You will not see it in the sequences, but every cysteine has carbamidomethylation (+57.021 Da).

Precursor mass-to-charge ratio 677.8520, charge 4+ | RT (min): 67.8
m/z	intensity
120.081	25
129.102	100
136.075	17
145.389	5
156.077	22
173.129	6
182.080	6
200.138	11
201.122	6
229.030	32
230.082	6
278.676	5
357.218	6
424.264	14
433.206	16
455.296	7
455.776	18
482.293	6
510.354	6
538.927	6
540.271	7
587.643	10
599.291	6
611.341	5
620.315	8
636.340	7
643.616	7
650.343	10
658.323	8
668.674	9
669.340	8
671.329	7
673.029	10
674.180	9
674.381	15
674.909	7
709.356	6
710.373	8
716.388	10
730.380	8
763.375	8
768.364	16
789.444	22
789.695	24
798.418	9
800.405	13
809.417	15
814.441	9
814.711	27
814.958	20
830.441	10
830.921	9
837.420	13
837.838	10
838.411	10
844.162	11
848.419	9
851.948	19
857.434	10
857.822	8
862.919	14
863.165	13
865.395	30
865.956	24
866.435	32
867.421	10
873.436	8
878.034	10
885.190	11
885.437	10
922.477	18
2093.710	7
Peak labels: 182.080 y1+, 768.364 y6+, 865.395 y7+, 433.206 y7++, 709.356 b12++, 809.417 b14++, 865.956 b15++, 800.405 b14-H2O++, 857.434 b15-NH3++, 136.075 immonium Y
ID: KSRSEQLTDRSEISLLPSDIDRY
Confidence in the match: probable, 90%
Competing matches: none
Modified residues: none
Elemental formula: C114H190N34O42
Error: +0.4 ppm
Matched intensity: 16%
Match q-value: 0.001
Source protein: Glycerol-3-phosphate dehydrogenase, mitochondrial (GPD2, P43304)
Position in protein: 606-628
Neutral mass: 2707.379 Da
Order taken from the database: K1-E12, I13-S14, S18-R22

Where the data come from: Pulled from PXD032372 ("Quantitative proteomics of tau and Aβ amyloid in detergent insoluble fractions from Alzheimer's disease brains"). Derived from Homo sapiens. Sample conditions: material: frontal cortex; clinical group: Alzheimer's disease. Digested with Lys-N. The instrument in this experiment was Orbitrap Eclipse; ions were fragmented by HCD.